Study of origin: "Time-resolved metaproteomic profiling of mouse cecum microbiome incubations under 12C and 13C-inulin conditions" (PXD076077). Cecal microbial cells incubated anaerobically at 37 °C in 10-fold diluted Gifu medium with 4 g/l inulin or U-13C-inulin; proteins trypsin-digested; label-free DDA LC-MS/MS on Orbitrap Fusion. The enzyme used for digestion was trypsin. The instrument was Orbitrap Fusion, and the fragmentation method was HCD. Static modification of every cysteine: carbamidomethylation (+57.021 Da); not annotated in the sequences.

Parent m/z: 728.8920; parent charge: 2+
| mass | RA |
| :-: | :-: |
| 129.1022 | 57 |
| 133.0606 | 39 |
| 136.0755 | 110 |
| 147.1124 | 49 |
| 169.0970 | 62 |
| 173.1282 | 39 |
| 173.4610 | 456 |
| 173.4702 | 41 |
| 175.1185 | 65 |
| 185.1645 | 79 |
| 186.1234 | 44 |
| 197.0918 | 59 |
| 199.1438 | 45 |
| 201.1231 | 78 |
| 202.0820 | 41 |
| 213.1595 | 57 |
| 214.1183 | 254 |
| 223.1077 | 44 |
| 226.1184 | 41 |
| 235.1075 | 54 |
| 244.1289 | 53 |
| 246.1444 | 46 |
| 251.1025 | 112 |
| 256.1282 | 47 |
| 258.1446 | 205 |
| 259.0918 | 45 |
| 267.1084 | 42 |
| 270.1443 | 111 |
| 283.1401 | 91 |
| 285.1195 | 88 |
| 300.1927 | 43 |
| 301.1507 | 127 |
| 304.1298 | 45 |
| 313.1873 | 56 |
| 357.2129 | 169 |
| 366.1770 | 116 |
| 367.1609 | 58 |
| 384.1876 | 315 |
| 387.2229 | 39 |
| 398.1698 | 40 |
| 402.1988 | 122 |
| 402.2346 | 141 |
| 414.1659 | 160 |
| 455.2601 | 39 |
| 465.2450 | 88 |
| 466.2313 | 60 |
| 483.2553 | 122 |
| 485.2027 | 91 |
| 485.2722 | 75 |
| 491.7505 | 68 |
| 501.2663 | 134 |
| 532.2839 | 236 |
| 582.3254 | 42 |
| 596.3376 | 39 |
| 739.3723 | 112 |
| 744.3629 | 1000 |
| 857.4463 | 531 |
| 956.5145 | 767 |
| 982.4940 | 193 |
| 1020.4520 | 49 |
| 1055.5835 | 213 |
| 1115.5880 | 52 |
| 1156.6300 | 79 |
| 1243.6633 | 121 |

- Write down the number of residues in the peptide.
  14 residues long.

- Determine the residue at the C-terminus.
  Residue: arginine (R).

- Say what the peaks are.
  175.12: y(1)
532.28: y(5)
744.36: y(7)
857.45: y(8)
956.51: y(9)
1055.58: y(10)
1156.63: y(11)
1243.66: y(12)
214.12: b(2)
301.15: b(3)
402.20: b(4)
501.27: b(5)
197.09: b(2)-NH3
283.14: b(3)-H2O
384.19: b(4)-H2O
483.26: b(5)-H2O
582.33: b(6)-H2O
186.12: a(2)
173.13: int. TV-CO
185.16: int. VL-CO
199.14: int. VV
201.12: int. TV
202.08: int. NS
213.16: int. VL
226.12: int. AAT-H2O
244.13: int. AAT
300.19: int. TVV
387.22: int. STVV
398.17: int. PDNA

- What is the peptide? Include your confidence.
  VNSTVVLPDNAATR
Confidence in the match: 0.99